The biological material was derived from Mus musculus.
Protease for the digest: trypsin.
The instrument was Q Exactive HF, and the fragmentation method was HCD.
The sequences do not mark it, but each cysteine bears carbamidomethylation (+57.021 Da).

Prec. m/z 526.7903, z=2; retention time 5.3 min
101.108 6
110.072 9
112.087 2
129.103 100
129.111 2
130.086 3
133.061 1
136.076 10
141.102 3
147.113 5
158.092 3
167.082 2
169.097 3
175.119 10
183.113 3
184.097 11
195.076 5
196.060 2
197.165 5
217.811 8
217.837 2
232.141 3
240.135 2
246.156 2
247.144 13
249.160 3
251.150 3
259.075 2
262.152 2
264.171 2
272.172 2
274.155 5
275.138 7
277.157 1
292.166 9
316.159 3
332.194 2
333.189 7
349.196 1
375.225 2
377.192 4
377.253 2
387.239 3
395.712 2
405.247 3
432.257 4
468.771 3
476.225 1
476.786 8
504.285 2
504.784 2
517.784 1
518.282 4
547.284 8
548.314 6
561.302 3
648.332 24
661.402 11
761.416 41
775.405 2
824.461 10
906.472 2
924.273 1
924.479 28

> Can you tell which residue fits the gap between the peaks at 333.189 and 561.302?
The interval measures 228.113 and matches lysine (K) with succinylation, residue mass 228.111.

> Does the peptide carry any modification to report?
Yes: succinylation on K5.

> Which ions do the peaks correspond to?
m/z 175.119: y1 +R
m/z 232.141: y2 +G
m/z 333.189: y3 +T
m/z 561.302: y4 +K(+100.02)
m/z 648.332: y5 +S
m/z 761.416: y6 +L
m/z 924.479: y7 +Y
m/z 292.166: b2 +KY
m/z 405.247: b3 +L
m/z 158.092: y1-NH3
m/z 316.159: y3-NH3
m/z 906.472: y7-H2O
m/z 274.155: b2-H2O
m/z 275.138: b2-NH3
m/z 387.239: b3-H2O
m/z 101.108: a1
m/z 264.171: a2
m/z 377.253: a3
m/z 517.784: precursor-H2O(2+)
m/z 518.282: precursor-NH3(2+)
m/z 112.087: R-NH3 immonium
m/z 136.076: Y immonium

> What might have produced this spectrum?
#1 KYLSK(+100.02)TGR (confidence 99%)

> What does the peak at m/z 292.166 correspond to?
The ion at m/z 292.166 is b2, corresponding to the first 2 residues (KY), charge 1+.

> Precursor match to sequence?
Error in ppm: -0.2 (calculated m/z 526.7904).

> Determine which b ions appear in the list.
b2 and b3.

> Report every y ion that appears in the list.
y1, y2, y3, y4, y5, y6 and y7.